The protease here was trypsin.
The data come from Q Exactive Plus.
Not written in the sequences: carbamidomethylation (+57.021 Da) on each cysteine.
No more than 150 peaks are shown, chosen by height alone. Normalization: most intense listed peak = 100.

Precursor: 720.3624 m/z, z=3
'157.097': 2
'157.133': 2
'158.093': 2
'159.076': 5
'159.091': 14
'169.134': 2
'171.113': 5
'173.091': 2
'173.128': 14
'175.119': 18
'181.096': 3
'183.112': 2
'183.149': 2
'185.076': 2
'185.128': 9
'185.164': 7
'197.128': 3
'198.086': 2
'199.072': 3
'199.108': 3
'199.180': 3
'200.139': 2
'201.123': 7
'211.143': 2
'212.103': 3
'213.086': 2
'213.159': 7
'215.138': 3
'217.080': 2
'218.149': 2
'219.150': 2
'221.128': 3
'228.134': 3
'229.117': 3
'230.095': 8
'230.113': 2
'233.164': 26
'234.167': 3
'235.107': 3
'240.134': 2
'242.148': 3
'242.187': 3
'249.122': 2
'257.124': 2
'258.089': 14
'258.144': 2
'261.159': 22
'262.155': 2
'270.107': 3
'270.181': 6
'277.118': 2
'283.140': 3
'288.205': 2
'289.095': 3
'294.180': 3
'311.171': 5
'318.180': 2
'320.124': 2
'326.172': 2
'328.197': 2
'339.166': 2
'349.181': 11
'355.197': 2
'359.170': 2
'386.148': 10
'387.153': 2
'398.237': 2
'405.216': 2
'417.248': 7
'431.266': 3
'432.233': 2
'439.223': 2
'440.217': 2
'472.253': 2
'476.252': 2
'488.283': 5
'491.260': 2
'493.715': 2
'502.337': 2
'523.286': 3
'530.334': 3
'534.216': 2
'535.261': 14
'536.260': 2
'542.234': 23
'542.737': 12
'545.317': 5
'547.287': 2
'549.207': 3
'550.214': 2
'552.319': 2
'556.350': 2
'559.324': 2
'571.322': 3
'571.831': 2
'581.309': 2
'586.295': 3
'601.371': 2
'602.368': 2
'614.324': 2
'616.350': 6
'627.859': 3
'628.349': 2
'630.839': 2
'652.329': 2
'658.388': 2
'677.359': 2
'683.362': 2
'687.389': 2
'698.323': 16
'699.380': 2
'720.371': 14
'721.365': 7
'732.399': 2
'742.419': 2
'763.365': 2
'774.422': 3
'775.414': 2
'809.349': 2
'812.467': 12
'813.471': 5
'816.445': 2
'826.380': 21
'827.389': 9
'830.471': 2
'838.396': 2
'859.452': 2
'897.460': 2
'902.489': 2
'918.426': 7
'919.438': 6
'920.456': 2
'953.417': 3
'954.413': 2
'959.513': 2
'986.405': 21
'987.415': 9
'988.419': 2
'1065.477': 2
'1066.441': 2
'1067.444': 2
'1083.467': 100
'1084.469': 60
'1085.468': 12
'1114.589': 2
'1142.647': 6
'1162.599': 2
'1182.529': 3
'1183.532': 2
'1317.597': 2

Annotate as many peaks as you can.
y1 +R (175.119), y2 +S (262.155), y3 +S (349.181), y4 +W (535.261), y5 +Y (698.323), y6 +Q (826.380), y7 +C (986.405), y7²⁺ (493.715), y8 +P (1083.467), y8²⁺ (542.234), y9 +V (1182.529), b2 +LF (261.159), b4 +IG (431.266), b5 +V (530.334), b6 +A (601.371), b7 +G (658.388), b9 +AT (830.471), y1-NH3 (158.093), y6-NH3 (809.349), y8-NH3 (1066.441), b9-H2O (812.467), a2 (233.164), a5 (502.337), internal GV (157.097), internal VP-CO (169.134), internal IG (171.113), internal AT (173.091), internal VP (197.128), internal GAT-H2O (212.103), internal TF-CO (221.128), internal GVA (228.134), internal PC-CO (230.095), internal GAT (230.113), internal TF (249.122), internal PC (258.089), internal IGV (270.181), internal CQ (289.095), internal FIG (318.180), internal PCQ (386.148), internal FIGV (417.248), internal PCQY (549.207), Imm-W (159.091), a2 isotope (234.167), internal PCQ isotope (387.153), y4 isotope (536.260), y8²⁺ isotope (542.737), b9-H2O isotope (813.471), y6 isotope (827.389), y7 isotope (987.415), y7 2nd isotope (988.419), y8-NH3 isotope (1067.444), y8 isotope (1084.469), y8 2nd isotope (1085.468), y9 isotope (1183.532)

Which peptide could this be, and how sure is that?
- LFIGVAGATFVPCQYWSSR (prob. 99%)

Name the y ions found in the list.
y1, y2, y3, y4, y5, y6, y7, y8 and y9.